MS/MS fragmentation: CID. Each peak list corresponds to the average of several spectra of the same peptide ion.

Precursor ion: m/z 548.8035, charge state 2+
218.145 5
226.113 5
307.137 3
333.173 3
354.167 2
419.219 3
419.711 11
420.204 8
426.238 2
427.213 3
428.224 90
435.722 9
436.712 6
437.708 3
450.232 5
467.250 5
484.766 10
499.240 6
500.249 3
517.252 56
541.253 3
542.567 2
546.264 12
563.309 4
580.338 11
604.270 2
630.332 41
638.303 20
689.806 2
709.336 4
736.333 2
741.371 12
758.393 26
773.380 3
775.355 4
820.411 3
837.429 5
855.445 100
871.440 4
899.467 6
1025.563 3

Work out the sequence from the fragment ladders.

The neutral mass calculated from the precursor m/z 548.8035 and charge 2+ is 1095.592 Da.

The y series goes from the C-terminus, and its starting value is water plus a proton (19.018):
y2 218.145: +199.127 = perhaps A + K (order unknown)
y3 333.173: +115.028 = possibly D
y4 420.204: +87.031 = S
y5 517.252: +97.048 = P
y6 630.332: +113.080 = L/I
y7 758.393: +128.061 = Q
y8 855.445: +97.052 = P
y10 1025.563: +170.118 = perhaps A + V, or G + L/I (order unknown)
Difference between MH+ and the last y ion: 71.04 = A

Starting from a proton (1.007), the b series reads from the N-terminus:
b(n) 467.250: +466.243 = a gap, not read here
b(n) 580.338: +113.088 = L/I

Sequence with mass gaps: A[170.118 Da]PQLPS[115.028 Da][199.127 Da]. Each L may be isoleucine.

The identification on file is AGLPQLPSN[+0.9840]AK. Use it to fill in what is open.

GL accounts for the 170.118 gap (calc. 170.106).
N[+0.9840] accounts for the 115.028 gap (calc. 115.027).
AK accounts for the 199.127 gap (calc. 199.132).
Calculated mass 1095.592 Da; observed 1095.592 Da.

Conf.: high
Annotation: y2 218.145 | y3 333.173 | y4 420.204 | y5 517.252 | y6 630.332 | y7 758.393 | y8 855.445 | y8++ 428.224 | y9++ 484.766 | y10 1025.563 | b5 467.250 | b6 580.338 | y5-H2O 499.240 | y7-NH3 741.371 | y8-H2O 837.429 | y8-H2O++ 419.219 | y8-NH3++ 419.711 | b5-NH3 450.232 | b6-NH3 563.309 | PQ internal 226.113 | PQLPSN[+0.9840] internal 638.303 | y5-H2O M+1 500.249